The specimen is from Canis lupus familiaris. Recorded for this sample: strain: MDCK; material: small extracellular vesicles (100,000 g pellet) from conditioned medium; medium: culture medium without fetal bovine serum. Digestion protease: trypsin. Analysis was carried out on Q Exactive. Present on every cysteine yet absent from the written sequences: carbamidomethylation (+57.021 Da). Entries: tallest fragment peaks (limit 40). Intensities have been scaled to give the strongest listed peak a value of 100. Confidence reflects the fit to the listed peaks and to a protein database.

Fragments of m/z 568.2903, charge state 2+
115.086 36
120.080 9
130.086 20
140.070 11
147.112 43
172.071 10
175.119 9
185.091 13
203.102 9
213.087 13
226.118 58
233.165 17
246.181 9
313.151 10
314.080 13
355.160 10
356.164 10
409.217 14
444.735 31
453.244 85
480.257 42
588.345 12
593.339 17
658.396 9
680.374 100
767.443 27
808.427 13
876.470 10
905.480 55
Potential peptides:
#1 ETPQSLAFSR (very high)
Mods: none; Monoisotopic mass: 1134.5669 Da; Error: -0.8 ppm; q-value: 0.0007
Ions assigned: 120.08 [immonium F]; 175.12 [y1]; 203.10 [a2]; 213.09 [b2-H2O]; 226.12 [internal PQ]; 313.15 [internal PQS]; 409.22 [y3]; 444.74 [y8-NH3^2+]; 453.24 [y8^2+]; 480.26 [y4]; 593.34 [y5]; 680.37 [y6]; 808.43 [y7]; 905.48 [y8]